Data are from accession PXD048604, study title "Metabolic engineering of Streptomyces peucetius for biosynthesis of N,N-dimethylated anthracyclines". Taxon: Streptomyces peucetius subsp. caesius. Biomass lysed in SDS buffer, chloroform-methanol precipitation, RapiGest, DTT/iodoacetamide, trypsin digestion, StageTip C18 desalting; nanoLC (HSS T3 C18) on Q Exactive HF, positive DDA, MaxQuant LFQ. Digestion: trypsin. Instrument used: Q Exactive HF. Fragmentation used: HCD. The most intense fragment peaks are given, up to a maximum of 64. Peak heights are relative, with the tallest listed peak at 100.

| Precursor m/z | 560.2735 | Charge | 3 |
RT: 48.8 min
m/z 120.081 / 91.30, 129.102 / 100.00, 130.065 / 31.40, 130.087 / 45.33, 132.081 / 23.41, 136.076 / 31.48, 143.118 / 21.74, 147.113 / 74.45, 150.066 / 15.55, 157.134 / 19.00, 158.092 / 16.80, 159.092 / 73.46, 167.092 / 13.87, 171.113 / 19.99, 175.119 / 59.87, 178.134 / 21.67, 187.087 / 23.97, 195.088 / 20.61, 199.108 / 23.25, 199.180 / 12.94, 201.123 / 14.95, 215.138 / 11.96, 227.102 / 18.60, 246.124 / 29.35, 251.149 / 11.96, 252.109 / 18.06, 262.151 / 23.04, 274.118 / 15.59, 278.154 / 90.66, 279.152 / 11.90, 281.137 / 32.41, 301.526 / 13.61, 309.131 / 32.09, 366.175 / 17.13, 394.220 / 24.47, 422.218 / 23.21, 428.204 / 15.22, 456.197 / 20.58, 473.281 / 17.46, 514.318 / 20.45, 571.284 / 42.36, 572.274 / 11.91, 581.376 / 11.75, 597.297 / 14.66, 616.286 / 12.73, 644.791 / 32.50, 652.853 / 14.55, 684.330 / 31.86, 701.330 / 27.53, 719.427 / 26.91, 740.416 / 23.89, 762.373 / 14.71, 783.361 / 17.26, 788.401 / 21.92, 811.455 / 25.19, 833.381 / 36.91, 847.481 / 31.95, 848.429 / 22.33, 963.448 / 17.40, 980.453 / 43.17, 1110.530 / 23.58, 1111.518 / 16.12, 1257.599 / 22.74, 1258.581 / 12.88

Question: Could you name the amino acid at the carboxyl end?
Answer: Lysine, written K.

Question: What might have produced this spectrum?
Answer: LGGGHFFDALRDDMK (0.99)

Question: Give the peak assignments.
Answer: 129.102 y1-H2O, 120.081 imm F, 278.154 y2, 147.113 y1, 130.087 y1-NH3, 309.131 internal GGGH, 701.330 b13++, 394.220 a5, 1110.530 y9, 422.218 b5, 1257.599 y10, 848.429 y7, 143.118 a2, 171.113 b2, 252.109 internal GGH, 963.448 y8, 783.361 y14++

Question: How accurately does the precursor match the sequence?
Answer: From the calculated m/z, 560.2717, an error of +3.2 ppm follows.

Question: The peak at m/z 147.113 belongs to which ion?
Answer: At m/z 147.113: y1, corresponding to the last residue (K), charge 1+.